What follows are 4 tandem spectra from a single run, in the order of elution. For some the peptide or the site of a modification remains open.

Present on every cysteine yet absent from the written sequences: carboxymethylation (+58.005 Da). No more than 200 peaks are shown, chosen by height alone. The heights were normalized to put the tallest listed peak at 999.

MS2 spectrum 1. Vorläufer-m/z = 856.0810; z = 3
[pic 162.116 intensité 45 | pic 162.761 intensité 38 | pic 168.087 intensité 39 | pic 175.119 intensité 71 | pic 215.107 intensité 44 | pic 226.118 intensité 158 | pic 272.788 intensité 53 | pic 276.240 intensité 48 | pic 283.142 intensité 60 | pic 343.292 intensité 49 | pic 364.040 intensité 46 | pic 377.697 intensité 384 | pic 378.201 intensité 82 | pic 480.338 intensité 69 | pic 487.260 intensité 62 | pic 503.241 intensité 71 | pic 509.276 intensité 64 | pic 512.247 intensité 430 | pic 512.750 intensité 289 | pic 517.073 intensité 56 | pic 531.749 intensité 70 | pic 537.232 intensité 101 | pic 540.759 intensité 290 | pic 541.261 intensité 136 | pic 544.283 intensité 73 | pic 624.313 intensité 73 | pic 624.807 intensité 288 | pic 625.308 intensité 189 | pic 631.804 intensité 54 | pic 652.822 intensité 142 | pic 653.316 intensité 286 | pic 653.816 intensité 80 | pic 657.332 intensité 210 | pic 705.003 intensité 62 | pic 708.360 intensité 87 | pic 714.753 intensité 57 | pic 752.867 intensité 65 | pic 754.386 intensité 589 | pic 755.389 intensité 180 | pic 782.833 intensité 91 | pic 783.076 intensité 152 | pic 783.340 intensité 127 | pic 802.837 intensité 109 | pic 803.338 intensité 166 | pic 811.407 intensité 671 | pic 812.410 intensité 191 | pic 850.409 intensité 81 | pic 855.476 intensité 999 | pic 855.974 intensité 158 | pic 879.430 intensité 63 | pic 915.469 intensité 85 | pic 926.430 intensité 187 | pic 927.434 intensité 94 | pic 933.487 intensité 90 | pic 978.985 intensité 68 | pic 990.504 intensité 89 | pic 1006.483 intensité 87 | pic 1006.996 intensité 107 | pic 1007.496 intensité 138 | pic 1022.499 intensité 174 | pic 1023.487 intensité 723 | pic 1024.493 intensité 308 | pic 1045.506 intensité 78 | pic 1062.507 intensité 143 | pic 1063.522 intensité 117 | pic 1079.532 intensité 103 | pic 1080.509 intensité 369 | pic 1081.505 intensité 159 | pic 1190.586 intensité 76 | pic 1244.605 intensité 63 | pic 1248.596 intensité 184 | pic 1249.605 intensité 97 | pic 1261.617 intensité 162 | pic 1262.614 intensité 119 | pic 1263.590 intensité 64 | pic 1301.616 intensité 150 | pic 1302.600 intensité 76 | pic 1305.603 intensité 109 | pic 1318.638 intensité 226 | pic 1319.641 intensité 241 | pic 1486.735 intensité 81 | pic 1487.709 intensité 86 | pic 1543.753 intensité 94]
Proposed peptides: unidentified

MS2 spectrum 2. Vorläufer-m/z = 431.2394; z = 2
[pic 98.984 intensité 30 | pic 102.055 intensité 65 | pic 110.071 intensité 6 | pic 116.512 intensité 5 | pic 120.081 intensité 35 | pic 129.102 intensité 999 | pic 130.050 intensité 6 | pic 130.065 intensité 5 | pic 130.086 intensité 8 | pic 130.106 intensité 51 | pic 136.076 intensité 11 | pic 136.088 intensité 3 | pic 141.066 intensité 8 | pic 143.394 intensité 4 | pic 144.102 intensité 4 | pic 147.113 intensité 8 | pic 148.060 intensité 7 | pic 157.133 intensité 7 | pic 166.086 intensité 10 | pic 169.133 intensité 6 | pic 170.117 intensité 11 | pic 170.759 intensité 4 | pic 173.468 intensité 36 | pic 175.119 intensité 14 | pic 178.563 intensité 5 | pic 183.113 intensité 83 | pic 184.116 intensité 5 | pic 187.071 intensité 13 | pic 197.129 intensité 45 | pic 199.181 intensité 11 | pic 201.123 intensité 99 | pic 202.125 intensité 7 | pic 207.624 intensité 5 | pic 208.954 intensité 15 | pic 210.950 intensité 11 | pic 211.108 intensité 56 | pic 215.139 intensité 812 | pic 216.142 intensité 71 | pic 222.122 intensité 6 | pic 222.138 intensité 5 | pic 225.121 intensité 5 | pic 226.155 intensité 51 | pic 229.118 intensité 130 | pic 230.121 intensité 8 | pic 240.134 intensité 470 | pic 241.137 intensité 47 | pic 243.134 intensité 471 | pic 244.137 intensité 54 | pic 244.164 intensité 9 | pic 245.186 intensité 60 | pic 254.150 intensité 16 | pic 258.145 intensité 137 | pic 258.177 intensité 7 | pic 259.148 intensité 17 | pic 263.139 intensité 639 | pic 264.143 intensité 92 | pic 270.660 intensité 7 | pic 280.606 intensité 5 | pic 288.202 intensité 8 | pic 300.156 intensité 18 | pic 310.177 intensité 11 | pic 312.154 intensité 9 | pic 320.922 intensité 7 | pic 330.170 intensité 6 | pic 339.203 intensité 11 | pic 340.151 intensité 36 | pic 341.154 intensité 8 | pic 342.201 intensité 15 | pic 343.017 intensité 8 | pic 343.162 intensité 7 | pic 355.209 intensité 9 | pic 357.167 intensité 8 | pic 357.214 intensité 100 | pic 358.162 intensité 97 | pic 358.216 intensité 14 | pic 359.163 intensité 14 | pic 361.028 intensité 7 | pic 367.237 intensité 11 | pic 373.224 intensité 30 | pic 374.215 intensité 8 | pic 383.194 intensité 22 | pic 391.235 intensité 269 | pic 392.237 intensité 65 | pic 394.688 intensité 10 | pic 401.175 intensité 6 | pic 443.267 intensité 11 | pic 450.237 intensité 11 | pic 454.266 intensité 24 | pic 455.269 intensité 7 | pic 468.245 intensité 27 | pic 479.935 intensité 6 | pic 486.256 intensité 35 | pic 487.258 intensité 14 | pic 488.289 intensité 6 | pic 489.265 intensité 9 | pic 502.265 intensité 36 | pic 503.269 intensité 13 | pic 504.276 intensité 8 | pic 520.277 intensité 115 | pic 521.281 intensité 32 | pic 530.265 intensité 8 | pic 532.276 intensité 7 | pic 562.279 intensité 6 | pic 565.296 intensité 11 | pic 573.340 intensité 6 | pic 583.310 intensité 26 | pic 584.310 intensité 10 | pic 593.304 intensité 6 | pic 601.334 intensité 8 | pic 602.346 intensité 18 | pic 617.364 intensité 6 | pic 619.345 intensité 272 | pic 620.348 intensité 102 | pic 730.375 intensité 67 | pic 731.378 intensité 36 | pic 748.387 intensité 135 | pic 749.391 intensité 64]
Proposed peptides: no reliable match

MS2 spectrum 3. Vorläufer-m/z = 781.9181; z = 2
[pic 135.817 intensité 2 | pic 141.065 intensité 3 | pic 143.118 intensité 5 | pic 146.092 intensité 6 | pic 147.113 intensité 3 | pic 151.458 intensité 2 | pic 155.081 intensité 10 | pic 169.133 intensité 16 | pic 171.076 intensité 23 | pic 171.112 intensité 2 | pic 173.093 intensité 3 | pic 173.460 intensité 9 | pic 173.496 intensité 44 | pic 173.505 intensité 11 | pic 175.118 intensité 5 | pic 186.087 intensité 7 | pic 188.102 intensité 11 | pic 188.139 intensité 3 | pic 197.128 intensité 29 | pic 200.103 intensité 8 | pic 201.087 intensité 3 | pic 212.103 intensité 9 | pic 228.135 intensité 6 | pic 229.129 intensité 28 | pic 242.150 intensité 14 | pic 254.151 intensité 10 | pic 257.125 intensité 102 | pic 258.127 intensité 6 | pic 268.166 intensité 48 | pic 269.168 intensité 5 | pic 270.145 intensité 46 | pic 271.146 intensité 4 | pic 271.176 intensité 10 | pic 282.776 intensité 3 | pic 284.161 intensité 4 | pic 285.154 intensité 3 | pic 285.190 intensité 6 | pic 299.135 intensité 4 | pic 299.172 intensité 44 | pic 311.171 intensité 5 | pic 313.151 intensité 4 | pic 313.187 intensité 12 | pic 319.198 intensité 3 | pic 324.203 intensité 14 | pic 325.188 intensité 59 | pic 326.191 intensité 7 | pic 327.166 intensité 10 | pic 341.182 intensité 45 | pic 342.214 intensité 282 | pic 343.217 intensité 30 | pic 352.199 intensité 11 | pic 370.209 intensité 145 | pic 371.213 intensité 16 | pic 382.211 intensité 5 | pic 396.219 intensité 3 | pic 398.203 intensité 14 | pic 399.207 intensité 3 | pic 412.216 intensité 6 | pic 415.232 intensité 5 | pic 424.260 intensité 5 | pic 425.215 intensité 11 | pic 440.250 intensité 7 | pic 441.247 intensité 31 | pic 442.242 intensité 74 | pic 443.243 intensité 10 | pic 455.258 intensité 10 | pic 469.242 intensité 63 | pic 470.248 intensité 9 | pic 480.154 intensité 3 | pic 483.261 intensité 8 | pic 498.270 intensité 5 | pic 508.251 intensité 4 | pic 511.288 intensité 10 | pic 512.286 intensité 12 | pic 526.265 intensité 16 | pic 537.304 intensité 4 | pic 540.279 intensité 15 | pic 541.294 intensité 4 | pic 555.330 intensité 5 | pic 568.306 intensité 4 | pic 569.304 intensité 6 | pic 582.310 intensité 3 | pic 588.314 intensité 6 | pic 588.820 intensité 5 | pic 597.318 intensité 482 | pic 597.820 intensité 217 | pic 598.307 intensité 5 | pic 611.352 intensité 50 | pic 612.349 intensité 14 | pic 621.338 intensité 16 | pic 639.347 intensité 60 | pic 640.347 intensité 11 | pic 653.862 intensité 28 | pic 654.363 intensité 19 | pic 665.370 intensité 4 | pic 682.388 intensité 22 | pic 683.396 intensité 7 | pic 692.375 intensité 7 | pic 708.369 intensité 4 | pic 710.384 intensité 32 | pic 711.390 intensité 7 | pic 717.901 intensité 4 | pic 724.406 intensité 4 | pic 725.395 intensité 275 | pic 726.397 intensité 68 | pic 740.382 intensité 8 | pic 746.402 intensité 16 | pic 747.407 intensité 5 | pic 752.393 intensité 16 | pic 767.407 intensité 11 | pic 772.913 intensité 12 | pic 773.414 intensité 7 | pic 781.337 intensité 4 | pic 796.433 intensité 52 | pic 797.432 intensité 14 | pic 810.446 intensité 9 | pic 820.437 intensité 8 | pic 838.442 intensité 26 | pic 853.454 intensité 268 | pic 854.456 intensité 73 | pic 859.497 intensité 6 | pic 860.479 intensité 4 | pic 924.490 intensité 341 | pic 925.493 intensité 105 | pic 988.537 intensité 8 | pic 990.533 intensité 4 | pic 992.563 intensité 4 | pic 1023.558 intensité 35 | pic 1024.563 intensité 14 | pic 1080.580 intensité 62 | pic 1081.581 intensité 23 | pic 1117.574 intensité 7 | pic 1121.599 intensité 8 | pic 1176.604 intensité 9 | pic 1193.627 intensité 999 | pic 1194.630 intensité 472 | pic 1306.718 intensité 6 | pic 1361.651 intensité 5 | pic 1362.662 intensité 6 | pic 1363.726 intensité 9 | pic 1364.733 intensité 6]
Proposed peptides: no peptide assigned

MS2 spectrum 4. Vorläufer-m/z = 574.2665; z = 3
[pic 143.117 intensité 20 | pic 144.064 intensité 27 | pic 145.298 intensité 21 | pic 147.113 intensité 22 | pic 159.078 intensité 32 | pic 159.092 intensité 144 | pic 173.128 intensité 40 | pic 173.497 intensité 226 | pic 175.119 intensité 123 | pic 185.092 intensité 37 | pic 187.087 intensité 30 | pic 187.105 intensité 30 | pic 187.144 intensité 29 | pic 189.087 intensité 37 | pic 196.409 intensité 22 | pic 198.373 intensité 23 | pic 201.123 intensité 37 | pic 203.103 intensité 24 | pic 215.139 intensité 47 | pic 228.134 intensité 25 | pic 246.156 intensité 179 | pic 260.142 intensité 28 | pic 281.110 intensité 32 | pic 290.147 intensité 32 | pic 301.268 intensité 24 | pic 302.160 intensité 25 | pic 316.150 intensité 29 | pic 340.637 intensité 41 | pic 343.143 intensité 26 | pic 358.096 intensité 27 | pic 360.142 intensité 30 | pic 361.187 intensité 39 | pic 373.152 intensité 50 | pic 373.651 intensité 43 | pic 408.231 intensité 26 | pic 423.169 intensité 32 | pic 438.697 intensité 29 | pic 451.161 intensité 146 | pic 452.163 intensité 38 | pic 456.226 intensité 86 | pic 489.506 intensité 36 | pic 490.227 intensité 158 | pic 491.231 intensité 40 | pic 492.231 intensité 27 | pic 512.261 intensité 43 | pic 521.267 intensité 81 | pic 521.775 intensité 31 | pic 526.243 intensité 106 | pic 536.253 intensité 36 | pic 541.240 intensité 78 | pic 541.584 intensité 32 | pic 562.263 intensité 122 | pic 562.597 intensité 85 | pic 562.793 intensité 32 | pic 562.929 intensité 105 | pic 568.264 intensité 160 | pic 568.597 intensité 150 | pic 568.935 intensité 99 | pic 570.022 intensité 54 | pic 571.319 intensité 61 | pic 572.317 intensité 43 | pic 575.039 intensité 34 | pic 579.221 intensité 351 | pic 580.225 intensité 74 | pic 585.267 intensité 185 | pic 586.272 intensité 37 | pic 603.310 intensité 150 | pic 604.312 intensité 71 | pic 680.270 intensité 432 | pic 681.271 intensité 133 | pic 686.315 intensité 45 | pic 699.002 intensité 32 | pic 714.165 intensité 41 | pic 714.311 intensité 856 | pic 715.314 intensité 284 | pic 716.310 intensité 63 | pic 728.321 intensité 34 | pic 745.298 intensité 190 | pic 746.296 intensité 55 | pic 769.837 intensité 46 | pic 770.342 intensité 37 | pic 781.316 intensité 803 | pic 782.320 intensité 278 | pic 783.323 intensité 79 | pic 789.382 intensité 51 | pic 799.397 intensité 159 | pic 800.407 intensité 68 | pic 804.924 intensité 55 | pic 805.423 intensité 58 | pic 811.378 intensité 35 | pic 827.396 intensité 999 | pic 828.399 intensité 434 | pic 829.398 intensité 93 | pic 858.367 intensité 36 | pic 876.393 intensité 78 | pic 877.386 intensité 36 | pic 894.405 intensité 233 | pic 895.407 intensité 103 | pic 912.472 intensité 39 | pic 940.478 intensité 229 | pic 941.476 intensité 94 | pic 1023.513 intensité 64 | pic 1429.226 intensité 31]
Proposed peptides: none found

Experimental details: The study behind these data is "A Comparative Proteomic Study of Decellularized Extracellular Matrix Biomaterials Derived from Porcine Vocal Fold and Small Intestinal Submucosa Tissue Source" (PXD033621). Sample source (organism): Sus scrofa. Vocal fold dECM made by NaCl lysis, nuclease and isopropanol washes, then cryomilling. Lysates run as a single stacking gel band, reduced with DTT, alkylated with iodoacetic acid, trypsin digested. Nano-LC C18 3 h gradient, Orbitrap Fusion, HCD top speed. Digestion was done with trypsin. These spectra were measured on Orbitrap Fusion.